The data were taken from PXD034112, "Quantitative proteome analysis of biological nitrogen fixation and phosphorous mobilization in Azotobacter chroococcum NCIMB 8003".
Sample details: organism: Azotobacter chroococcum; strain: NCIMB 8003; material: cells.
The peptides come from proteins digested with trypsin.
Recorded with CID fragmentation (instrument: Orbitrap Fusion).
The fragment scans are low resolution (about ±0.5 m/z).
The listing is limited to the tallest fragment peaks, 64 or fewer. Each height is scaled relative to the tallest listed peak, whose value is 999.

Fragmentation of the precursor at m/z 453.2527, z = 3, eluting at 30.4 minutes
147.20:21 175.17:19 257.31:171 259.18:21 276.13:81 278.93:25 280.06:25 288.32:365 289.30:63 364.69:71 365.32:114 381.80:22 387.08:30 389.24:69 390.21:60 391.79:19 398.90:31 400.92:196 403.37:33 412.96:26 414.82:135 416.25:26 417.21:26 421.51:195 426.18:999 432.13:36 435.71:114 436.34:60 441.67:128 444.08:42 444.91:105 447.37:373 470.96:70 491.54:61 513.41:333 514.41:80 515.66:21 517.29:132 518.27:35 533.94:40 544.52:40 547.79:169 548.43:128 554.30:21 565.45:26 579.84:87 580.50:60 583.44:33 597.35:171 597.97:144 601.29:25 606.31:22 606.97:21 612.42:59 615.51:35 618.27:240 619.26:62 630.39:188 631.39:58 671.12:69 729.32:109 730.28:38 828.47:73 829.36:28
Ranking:
* QAAM(+15.99)RGDVPGLVK - 0.99
Modifications: oxidation on M4
Error: +13.2 ppm
Bonds covered: 8 of 12
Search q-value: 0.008
Residues whose order the peaks leave open: R5-D7, G10-V12
Peak assignments: y1 (147.20), y5²⁺ (257.31), y4 (416.25), p-H2O³⁺ (447.37), y9²⁺ (470.96), y5 (513.41), y5 13C (514.41), y10²⁺ (544.52), b11-H2O²⁺ (547.79), y11²⁺ (579.84), b12-H2O²⁺ (597.35), y6 (612.42), y12²⁺ (615.51)